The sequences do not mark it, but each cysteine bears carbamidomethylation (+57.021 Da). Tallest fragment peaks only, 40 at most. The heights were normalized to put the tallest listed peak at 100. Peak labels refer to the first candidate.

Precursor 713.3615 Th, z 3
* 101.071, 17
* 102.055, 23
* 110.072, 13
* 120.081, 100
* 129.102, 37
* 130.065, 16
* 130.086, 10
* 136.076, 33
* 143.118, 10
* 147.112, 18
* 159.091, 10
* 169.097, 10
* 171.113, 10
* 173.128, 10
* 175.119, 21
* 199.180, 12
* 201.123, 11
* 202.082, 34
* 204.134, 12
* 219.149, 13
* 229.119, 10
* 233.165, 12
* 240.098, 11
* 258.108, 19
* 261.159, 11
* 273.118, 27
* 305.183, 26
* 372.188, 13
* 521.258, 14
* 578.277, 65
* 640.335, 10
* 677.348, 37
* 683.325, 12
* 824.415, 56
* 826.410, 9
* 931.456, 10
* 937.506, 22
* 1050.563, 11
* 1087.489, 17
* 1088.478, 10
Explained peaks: 120.081 [immonium F]; 578.277 [y6]; 824.415 [y8]; 677.348 [y7]; 129.102 [y1-H2O]; 202.082 [b2]; 273.118 [b3]; 305.183 [y3]; 102.055 [immonium E]; 937.506 [y9]; 258.108 [EQ internal]; 147.112 [y1]; 101.071 [immonium Q]; 1087.489 [b10]; 521.258 [y5]; 372.188 [b4]; 233.165 [LF-CO internal]; 204.134 [y2]; 240.098 [EQ-H2O internal]; 261.159 [LF internal]; 201.123 [TV internal]; 173.128 [TV-CO internal]; 171.113 [AV internal]; 229.119 [VE internal]; 130.086 [y1-NH3]; 143.118 [AV-CO internal]
Call: NSAVETVEQELLFVGSETGK as its M+1 isotope, probability 0.90
Modifications: none; Monoisotopic mass: 2136.0586 Da; Matched intensity: 77%; Protein's organism: Homo sapiens; Measured neutral mass: 2137.063 Da (M+1 peak); Stretches of unproven order: N1-S2, E5-E10, S16-E17

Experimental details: The sample was sourced from Homo sapiens. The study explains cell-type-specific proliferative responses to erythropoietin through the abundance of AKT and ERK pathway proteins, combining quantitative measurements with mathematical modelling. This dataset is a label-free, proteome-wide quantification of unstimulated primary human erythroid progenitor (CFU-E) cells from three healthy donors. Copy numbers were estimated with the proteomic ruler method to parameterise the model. Experimental condition: strain: primary erythroid progenitor (CFU-E) cells; material: whole cell lysate; clinical group: healthy donor; treatment: unstimulated, growth factor deprived; method: label-free LC-MS/MS, Q Exactive. Digestion was done with trypsin. The spectra were recorded with HCD fragmentation.